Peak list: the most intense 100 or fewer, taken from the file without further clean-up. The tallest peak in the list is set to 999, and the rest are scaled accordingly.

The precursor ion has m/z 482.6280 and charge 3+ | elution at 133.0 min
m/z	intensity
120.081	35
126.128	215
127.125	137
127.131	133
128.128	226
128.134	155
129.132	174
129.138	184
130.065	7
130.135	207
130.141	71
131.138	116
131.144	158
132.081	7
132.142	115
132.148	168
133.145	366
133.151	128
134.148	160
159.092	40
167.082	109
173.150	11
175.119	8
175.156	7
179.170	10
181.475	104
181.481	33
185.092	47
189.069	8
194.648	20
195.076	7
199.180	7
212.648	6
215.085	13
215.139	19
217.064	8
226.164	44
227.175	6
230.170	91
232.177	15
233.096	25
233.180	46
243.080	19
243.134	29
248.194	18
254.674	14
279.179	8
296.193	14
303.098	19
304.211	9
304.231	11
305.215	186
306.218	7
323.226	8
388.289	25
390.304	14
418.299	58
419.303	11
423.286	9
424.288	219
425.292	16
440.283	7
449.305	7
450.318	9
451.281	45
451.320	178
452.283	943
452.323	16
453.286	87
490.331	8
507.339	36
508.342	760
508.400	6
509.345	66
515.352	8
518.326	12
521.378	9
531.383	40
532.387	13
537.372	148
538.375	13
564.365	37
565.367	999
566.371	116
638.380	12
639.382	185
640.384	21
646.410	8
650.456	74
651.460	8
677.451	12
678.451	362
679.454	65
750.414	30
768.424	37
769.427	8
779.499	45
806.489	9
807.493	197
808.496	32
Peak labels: y1 +K(+304.21) = 451.320; y1^2 = 226.164; y2 +G = 508.342; y2^2 = 254.674; y3 +M = 639.382; y4 +E = 768.424; b1 +(+304.21)-F = 452.283; b2 +L = 565.367; b3 +L = 678.451; b4 +E = 807.493; y2-H2O = 490.331; y4-H2O = 750.414; a1 = 424.288; a2 = 537.372; a3 = 650.456; a4 = 779.499; internal MG = 189.069; internal LL-CO = 199.180; internal LE-CO = 215.139; internal LL = 227.175; internal LE = 243.134; imm(F) = 120.081; whole tag = 305.215; reporter = 126.128; reporter = 127.125; reporter = 127.131; reporter = 128.128; reporter = 128.134; reporter = 129.132; reporter = 129.138; reporter = 130.135; reporter = 130.141; reporter = 131.138; reporter = 131.144; reporter = 132.142; reporter = 132.148; reporter = 133.145; reporter = 133.151; reporter = 134.148; whole tag iso1 = 306.218; a1 iso1 = 425.292; y1 iso1 = 452.323; b1 iso1 = 453.286; y2 iso1 = 509.345; a2 iso1 = 538.375; b2 iso1 = 566.371; y3 iso1 = 640.384; a3 iso1 = 651.460; b3 iso1 = 679.454; y4 iso1 = 769.427; b4 iso1 = 808.496
Interpretation: (+304.21)-FLLEMGK(+304.21), almost certain, 99%
Formula: C55[13C]14H114N10[15N]4O16S
Matched intensity: 87%
Cleavages seen: 6 of 6

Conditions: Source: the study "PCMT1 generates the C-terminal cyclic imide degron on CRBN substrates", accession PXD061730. The study's record names Homo sapiens and Mus musculus. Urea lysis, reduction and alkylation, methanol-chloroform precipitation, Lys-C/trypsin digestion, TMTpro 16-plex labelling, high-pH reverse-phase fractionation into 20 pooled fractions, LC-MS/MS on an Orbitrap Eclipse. Recorded for this sample: run type: fraction series; material: hippocampus; tmt channels: wild type and Crbn knockout mice (4 each); fraction: 7. Protein digestion was performed with trypsin. Fragmentation by HCD; spectra measured on Orbitrap Eclipse.